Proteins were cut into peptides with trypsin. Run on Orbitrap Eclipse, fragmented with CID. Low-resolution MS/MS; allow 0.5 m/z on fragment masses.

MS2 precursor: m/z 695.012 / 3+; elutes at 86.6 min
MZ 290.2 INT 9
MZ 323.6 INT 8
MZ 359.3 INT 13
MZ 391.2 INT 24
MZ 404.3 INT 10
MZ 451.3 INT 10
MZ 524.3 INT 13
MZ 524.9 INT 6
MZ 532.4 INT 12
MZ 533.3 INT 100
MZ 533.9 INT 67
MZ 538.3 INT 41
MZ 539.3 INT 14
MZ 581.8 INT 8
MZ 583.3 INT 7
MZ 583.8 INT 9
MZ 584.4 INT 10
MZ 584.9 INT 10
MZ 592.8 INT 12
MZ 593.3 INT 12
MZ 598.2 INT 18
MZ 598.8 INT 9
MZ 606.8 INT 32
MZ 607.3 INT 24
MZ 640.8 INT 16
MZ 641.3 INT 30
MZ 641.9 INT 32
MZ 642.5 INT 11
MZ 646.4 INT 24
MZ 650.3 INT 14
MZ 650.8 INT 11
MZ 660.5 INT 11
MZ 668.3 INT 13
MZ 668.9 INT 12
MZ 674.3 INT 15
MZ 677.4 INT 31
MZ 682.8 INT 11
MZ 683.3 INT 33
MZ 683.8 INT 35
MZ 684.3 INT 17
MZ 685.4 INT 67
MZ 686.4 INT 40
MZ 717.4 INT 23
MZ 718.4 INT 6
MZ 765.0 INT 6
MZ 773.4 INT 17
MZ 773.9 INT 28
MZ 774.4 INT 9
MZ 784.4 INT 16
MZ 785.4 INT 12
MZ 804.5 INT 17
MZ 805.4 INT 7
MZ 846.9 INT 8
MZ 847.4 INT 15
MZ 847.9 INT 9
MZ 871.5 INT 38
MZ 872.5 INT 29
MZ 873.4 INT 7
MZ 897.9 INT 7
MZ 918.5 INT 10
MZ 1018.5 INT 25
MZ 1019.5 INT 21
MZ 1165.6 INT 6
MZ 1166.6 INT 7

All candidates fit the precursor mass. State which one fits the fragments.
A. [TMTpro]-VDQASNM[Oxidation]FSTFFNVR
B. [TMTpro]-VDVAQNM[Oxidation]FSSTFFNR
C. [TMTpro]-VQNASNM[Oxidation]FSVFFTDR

Candidate C.

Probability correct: 99%
Peak labels: y2 at 290.2, y3 at 391.2, b1 at 404.3, b7-H2O++ at 524.3, b2 at 532.4, b7++ at 533.3, y4 at 538.3, y4 iso1 at 539.3, y9++ at 583.3, b8++ at 606.8, b9-H2O++ at 641.3, b3 at 646.4, b9++ at 650.3, y5-NH3 at 668.3, y11++ at 683.8, y5 at 685.4, b4 at 717.4, b4 iso1 at 718.4, b11++ at 773.4, y6 at 784.4, b5 at 804.5, b5 iso1 at 805.4, b12++ at 846.9, y7 at 871.5, b6 at 918.5, y8 at 1018.5, y9 at 1165.6